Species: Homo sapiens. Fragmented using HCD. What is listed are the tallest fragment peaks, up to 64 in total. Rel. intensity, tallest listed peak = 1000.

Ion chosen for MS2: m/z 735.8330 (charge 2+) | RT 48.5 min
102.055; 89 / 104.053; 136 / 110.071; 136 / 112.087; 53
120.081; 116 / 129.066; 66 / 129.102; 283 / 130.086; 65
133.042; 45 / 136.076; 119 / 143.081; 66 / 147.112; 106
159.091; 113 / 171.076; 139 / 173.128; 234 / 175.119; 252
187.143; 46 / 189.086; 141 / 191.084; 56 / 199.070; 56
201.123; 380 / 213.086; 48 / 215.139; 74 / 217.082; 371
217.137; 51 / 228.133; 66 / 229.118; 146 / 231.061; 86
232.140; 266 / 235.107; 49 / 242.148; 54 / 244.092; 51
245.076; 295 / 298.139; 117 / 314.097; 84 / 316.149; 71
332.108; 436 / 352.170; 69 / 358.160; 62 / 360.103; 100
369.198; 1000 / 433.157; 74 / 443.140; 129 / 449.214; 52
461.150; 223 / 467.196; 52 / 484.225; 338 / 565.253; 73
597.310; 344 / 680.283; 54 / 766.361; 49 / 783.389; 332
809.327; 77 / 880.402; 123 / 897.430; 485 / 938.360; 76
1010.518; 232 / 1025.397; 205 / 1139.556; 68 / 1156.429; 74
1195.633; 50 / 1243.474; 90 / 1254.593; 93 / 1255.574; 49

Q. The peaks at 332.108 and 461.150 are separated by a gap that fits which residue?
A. The residue matching the gap of 129.042 is glutamate (E), residue mass 129.043.

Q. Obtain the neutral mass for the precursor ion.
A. In daltons, 1469.651, from (m/z − 1.00728) × 2.

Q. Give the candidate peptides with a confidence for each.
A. TDDELNWLDHGR (0.99)

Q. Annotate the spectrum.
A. 369.198 y3; 897.430 y7; 332.108 b3; 201.123 internal LD-CO; 217.082 b2; 597.310 y5; 484.225 y4; 783.389 y6; 245.076 internal DE; 232.140 y2; 175.119 y1; 1010.518 y8; 461.150 b4; 229.118 internal LD; 189.086 a2; 110.071 imm(H); 443.140 b4-H2O; 880.402 y7-NH3; 159.091 imm(W); 360.103 internal DDE; 1254.593 y10; 102.055 imm(E); 231.061 internal DD; 314.097 b3-H2O; 433.157 a4; 352.170 y3-NH3; 1139.556 y9; 228.133 internal LN; 358.160 internal DEL; 199.070 b2-H2O; 112.087 imm(R-NH3); 467.196 y4-NH3; 449.214 y7²⁺; 766.361 y6-NH3

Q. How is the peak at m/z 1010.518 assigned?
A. The peak at m/z 1010.518 belongs to y8, i.e. the last 8 residues (LNWLDHGR), charge 1+.

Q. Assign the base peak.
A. m/z 369.198 is due to y3, that is, the last 3 residues (HGR), charge 1+.